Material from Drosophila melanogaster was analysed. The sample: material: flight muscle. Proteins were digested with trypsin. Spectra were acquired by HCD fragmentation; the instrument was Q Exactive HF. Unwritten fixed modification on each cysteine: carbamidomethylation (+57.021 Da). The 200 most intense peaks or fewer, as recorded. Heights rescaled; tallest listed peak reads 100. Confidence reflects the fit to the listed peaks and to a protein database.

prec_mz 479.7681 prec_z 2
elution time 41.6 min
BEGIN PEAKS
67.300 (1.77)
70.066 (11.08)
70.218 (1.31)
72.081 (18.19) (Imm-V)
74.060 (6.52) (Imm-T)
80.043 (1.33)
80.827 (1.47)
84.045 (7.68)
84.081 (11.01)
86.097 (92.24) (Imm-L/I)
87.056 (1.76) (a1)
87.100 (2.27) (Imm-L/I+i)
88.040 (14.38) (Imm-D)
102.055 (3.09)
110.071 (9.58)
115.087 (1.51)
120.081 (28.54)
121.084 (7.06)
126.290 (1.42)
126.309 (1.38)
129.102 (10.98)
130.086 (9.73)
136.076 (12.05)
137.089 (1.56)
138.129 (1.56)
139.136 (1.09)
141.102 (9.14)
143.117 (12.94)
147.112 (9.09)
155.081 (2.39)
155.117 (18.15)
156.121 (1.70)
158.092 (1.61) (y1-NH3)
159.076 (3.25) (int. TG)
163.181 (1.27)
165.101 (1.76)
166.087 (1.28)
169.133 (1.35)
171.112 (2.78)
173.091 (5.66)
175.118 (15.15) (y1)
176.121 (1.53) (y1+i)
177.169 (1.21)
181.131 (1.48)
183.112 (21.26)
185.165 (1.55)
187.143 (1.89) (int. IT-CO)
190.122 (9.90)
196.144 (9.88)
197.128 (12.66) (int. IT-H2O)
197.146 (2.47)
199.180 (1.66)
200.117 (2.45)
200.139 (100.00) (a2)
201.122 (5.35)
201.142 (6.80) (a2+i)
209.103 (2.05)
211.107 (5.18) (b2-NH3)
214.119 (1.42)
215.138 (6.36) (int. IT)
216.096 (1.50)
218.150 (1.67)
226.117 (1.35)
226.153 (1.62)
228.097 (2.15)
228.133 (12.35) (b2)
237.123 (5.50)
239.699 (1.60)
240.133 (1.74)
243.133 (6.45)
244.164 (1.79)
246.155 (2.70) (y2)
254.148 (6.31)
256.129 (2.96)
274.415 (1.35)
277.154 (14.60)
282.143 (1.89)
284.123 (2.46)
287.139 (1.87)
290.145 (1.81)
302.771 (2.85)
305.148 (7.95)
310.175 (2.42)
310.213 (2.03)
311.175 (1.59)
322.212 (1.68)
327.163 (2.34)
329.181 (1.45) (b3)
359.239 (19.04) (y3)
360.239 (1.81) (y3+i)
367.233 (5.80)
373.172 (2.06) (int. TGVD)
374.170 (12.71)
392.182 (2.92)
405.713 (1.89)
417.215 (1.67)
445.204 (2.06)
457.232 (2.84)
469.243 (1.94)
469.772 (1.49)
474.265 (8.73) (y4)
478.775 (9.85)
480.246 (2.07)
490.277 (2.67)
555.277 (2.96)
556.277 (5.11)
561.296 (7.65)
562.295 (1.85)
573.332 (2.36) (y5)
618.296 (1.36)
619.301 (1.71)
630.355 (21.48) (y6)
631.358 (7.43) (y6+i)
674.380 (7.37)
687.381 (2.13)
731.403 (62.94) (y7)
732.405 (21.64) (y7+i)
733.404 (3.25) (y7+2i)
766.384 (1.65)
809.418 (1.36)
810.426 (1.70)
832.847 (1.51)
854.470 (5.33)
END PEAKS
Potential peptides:
- NITGVDIAR [0.99]
Mods: none | Elemental formula: C40H71N13O14 | Error: -2.8 ppm | Explained intensity: 52% | Bond coverage: 7 of 8 | Taxon: Drosophila melanogaster | Neutral mass: 957.522 Da | Order taken from the database: N1-I2